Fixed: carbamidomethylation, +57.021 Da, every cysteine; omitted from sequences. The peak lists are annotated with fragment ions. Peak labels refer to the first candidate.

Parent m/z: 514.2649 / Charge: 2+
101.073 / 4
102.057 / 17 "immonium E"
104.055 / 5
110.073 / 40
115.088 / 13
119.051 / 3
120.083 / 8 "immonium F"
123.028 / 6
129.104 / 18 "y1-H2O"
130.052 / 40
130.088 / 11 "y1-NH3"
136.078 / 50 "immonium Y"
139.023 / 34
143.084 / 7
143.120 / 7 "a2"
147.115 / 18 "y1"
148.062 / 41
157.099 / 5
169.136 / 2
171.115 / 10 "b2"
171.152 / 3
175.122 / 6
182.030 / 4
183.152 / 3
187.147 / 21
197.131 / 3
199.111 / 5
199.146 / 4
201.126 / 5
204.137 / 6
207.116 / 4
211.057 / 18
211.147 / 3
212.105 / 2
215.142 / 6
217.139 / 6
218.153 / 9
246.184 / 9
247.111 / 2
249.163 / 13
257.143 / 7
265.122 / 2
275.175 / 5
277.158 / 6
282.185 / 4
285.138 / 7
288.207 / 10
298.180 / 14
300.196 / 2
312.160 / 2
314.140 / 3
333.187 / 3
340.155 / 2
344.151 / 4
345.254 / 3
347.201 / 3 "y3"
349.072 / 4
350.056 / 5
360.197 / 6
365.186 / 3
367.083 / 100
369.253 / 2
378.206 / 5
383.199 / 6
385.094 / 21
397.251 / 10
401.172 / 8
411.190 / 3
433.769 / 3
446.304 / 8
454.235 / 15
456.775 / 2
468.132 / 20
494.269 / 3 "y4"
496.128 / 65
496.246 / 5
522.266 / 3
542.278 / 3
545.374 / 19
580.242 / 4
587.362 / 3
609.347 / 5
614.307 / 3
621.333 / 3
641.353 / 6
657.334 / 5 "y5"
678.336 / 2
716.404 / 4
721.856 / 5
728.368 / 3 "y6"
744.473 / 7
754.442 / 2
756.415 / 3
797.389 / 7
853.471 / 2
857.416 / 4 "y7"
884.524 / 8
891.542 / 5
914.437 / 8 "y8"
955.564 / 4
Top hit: LGEAYFAEK
Match probability: 85%
Runners-up: none of these [15%]
Formula: C48H70N10O15
Theoretical neutral mass: 1026.5022 Da
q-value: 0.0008
Protein match: Deoxyribodipyrimidine photo-lyase (RAK27_11530, A0AAW9JUL3)
Position in protein: 361-369
Precursor neutral mass: 1026.515 Da
Order taken from the database: A7-E8
Likely also present: HFSGLVIAGK, charge 2, m/z 514.80; its peaks: y2 (204.137) | y3 (275.175) | b2 (285.138) | b5 (542.278) | b6 (641.353) | y8 (744.473) | y9 (891.542)

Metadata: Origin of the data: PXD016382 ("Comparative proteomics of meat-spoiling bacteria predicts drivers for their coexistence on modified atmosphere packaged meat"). Recorded for this sample: material: bacterial cells; medium: meat simulation medium; time: exponential growth phase. Digestion was done with trypsin. The spectra come from Q Exactive HF-X, and fragmentation was by HCD.